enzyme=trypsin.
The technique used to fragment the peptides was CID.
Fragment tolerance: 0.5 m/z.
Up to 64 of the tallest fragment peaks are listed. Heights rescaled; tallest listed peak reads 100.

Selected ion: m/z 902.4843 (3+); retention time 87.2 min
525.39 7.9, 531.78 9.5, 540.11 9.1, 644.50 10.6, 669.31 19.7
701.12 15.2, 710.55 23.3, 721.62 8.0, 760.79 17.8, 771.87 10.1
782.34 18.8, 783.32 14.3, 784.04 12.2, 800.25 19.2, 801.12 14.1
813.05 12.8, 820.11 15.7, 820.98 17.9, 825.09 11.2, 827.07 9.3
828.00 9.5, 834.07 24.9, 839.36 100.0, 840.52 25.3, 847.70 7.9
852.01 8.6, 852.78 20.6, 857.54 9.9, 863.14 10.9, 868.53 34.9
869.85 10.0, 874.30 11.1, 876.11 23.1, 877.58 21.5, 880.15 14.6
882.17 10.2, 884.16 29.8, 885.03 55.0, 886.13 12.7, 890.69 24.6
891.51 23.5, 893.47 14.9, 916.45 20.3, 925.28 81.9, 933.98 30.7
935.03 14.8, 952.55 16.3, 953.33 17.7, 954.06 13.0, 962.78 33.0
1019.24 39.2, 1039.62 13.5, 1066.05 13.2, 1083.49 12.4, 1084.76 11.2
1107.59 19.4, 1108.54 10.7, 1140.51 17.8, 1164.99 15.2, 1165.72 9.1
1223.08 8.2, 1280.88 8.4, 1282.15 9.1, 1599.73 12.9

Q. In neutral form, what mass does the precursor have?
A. It is 2704.431 Da, since (m/z − 1.00728) × 3 gives that value.

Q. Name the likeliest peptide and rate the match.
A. LLSRPDVVNLPTIFTSLGLEYDDK - 0.99

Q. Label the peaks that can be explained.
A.
y7	839.36
b17-H2O++	925.28
b19++	1019.24
b16-H2O++	868.53
b18++	962.78
b17++	933.98
y7 isotope	840.52
b15++	834.07
b16++	877.58
y5	669.31
b10	1107.59
y6	782.34
y10	1140.51
y8	952.55
b21++	1164.99
y12++ or b13-H2O++	701.12
y9	1039.62
b20++	1083.49
b15-H2O++	825.09
b10 isotope	1108.54
b12-H2O++ or y11++	644.50
y4	540.11
y15-H2O++	847.70

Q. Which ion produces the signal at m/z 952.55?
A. m/z 952.55 corresponds to y8, i.e. the last 8 residues (LGLEYDDK), charge 1+.

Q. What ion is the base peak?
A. m/z 839.36 is y7: the last 7 residues (GLEYDDK), charge 1+.